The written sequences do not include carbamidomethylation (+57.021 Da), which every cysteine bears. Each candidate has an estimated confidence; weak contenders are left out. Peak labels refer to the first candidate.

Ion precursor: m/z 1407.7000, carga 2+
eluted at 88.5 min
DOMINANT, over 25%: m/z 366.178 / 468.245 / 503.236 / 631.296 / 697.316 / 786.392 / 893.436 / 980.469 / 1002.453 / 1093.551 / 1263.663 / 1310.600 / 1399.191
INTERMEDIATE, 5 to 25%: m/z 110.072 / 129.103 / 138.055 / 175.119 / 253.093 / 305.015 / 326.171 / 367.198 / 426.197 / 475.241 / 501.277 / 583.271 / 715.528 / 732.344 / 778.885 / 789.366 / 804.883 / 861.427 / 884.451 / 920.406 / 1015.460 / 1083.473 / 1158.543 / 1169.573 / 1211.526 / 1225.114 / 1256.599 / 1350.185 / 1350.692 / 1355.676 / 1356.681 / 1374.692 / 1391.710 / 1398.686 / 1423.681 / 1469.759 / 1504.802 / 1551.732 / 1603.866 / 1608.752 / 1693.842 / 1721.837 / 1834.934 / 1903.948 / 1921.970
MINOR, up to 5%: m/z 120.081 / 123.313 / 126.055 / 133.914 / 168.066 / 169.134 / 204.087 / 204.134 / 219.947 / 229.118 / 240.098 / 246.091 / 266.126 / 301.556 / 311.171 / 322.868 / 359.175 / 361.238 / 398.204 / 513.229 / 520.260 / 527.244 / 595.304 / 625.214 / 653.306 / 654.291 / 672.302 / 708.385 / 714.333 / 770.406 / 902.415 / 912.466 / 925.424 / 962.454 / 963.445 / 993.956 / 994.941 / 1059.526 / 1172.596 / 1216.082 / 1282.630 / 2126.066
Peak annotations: 110.072 [imm(H)] | 129.103 [y1-H2O] | 204.134 [y2] | 253.093 [b2] | 266.126 [HQ internal] | 311.171 [PVN internal] | 366.178 [b3] | 367.198 [y3] | 398.204 [SPVN internal] | 426.197 [PVND internal] | 468.245 [y4] | 475.241 [a4] | 503.236 [b4] | 527.244 [PVNDT internal] | 583.271 [y5] | 631.296 [b5] | 697.316 [y6] | 714.333 [b6-H2O] | 732.344 [b6] | 789.366 [b7] | 804.883 [b14++] | 861.427 [b15++] | 893.436 [y8] | 920.406 [b8] | 962.454 [y9-H2O] | 963.445 [y9-NH3] | 980.469 [y9] | 1083.473 [b9] | 1093.551 [y10] | 1211.526 [b10] | 1216.082 [b22-NH3++] | 1225.114 [y22++] | 1263.663 [y12] | 1310.600 [b11] | 1350.185 [y24++] | 1350.692 [y24++ isotope] | 1374.692 [y13-NH3] | 1391.710 [y13] | 1398.686 [precursor-H2O++] | 1399.191 [precursor-NH3++] | 1423.681 [b12] | 1504.802 [y14] | 1551.732 [b13] | 1603.866 [y15] | 1608.752 [b14] | 1693.842 [a15] | 1721.837 [b15] | 1834.934 [b16] | 1903.948 [b17-H2O] | 1921.970 [b17]
Match: DHLHQTGMYQVIQGIISPVNDTYGK
Confidence: 99%
Modified residues: none
Elemental formula: C124H192N34O39S
Calculated mass: 2813.3807 Da
Precursor error: +1.7 ppm
Matched intensity: 74%
Bond coverage: 22 of 24
Protein: Nicotinamide/nicotinic acid mononucleotide adenylyltransferase 3 (NMNAT3, Q96T66)
Residues: 31-55
Residues whose order the peaks leave open: P18-V19, G24-K25

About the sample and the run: Species sampled: Homo sapiens. The sample: material: kidney tissue; method: LC-MS/MS, Q Exactive HF. The peptides come from proteins digested with trypsin. MS2 fragmentation method: HCD.